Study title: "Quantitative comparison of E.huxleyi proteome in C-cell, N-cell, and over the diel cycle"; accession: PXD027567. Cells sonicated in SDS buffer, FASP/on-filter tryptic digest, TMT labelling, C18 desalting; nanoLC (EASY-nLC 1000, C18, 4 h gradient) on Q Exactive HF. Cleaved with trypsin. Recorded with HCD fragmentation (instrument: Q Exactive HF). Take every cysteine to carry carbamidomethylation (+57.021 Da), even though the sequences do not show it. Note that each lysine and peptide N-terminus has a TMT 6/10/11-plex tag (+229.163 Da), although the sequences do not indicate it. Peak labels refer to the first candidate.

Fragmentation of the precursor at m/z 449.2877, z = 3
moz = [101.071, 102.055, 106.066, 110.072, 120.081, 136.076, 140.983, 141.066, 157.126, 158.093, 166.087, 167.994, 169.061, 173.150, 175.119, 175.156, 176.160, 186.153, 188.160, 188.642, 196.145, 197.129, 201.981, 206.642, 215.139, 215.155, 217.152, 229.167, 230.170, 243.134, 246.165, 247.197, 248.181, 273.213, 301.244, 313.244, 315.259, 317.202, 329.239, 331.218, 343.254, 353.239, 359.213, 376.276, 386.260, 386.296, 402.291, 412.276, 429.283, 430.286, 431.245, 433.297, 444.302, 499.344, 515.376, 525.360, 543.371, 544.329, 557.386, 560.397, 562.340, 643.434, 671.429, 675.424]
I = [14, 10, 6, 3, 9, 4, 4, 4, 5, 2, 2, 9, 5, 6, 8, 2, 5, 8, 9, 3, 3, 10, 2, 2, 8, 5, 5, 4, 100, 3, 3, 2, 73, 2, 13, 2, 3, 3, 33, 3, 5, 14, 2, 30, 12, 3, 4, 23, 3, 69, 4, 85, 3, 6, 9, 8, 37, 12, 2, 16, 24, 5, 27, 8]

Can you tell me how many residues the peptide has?
8 residues in total.

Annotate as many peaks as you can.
{"y1": 376.276, "y1++": 188.642, "y2": 433.297, "y2++": 217.152, "y3": 562.340, "y4": 675.424, "b1": 329.239, "b2": 430.286, "b3": 543.371, "b4": 671.429, "y3-H2O": 544.329, "b2-H2O": 412.276, "b3-H2O": 525.360, "a1": 301.244, "a2": 402.291, "a3": 515.376, "a4": 643.434, "internal TL-H2O": 197.129, "internal TL": 215.139, "internal LE": 243.134, "Q immonium": 101.071, "E immonium": 102.055, "tag ion": 230.170}

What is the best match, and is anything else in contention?
VTLQLEGK
Estimated probability: 99%

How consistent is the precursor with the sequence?
theoretical_mz=449.2867; error=+2.2 ppm.